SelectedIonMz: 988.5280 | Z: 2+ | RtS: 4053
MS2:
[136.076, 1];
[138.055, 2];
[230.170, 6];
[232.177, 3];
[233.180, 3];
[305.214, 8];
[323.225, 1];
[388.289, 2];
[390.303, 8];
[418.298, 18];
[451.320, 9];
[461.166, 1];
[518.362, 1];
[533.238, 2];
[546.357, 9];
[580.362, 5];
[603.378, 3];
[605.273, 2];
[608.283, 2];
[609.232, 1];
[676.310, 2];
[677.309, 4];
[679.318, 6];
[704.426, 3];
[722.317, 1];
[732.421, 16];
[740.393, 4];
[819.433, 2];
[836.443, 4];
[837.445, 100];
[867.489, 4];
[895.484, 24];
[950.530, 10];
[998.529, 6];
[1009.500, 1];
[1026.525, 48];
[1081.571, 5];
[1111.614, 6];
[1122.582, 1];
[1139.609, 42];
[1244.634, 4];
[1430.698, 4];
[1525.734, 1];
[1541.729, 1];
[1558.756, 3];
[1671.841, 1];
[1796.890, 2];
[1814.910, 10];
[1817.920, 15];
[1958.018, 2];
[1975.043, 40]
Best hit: (tmtpro)-IQGEYMIPC(cam)EK(tmtpro) [almost certain, 99%]
Mods: a TMTpro tag on the N-terminus, carbamidomethylation on C9 and a TMTpro tag on K11
Formula: C75[13C]14H144N16[15N]4O25S2
Calculated mass: 1975.0404 Da
Precursor mass error: +0.5 ppm
Intensity explained: 76%
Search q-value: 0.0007
Observed mass: 1975.041 Da
Stretches of unproven order: none
Peak identities: 451.320 y1; 580.362 y2; 740.393 y3; 837.445 y4; 950.530 y5; 1081.571 y6; 1244.634 y7; 1430.698 y9; 1558.756 y10; 418.298 b1; 546.357 b2; 603.378 b3; 732.421 b4; 895.484 b5; 1026.525 b6; 1139.609 b7; 1525.734 b10; 819.433 y4-H2O; 1541.729 y10-NH3; 1009.500 b6-NH3; 1122.582 b7-NH3; 390.303 a1; 518.362 a2; 704.426 a4; 867.489 a5; 998.529 a6; 1111.614 a7; 136.076 immonium Y; 305.214 tag ion

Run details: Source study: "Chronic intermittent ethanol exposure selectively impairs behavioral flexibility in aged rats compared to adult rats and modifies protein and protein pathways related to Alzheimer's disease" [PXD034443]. Derived from Rattus norvegicus. Conditions of this sample: material: hippocampus; time: aged (70 weeks old at start); tmt mix: ethanol gavage and water gavage rats; fraction: 2. The protease used was trypsin. The mass spectrometer used for acquisition was Q Exactive HF.